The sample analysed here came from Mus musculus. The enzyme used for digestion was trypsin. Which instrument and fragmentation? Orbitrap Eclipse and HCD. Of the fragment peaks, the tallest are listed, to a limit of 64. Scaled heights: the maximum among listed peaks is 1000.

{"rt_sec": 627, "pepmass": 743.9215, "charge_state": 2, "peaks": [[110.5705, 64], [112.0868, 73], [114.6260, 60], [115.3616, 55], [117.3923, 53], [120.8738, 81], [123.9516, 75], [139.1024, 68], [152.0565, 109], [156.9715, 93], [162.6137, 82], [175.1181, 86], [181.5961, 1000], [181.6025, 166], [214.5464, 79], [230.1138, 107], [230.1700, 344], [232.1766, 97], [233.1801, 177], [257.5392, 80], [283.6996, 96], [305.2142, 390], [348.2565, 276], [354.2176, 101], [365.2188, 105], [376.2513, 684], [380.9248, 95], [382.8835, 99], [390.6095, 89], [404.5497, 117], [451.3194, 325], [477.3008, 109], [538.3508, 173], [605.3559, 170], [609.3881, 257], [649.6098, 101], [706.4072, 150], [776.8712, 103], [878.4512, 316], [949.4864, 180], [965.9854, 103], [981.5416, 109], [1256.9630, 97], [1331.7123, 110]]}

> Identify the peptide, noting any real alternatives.
[TMTpro]-ATQTGDASK[TMTpro]
Confidence: 99%

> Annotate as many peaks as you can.
* 305.2142 = cleaved tag
* 348.2565 = a1
* 376.2513 = b1
* 451.3194 = y1
* 477.3008 = b2
* 538.3508 = y2
* 605.3559 = b3
* 609.3881 = y3
* 706.4072 = b4
* 878.4512 = b6
* 949.4864 = b7